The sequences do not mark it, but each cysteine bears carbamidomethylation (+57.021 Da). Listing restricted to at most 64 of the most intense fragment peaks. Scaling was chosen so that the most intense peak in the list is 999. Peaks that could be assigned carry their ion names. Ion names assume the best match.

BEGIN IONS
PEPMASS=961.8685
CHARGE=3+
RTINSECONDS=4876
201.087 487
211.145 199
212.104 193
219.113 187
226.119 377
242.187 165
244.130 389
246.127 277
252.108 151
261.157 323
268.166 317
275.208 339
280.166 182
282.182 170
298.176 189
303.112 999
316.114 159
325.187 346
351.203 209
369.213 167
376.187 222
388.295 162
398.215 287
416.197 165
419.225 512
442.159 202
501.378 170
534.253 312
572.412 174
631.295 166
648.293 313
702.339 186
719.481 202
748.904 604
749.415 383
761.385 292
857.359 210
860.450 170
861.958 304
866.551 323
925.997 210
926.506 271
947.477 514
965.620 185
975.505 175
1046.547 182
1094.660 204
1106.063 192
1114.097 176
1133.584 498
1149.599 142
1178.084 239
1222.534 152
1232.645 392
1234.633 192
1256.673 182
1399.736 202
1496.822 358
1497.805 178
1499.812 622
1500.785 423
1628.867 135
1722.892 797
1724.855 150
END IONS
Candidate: unassigned
Measured neutral mass: 2882.584 Da

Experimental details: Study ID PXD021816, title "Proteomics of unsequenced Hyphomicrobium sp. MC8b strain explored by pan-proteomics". Sample source (organism): Hyphomicrobium sp. MC8b. The sample: strain: MC8b; material: cells; medium: mineral minimal medium; time: exponential phase; genome: PRJEB40967. Protein cleavage by trypsin. The instrument used was Q Exactive HF.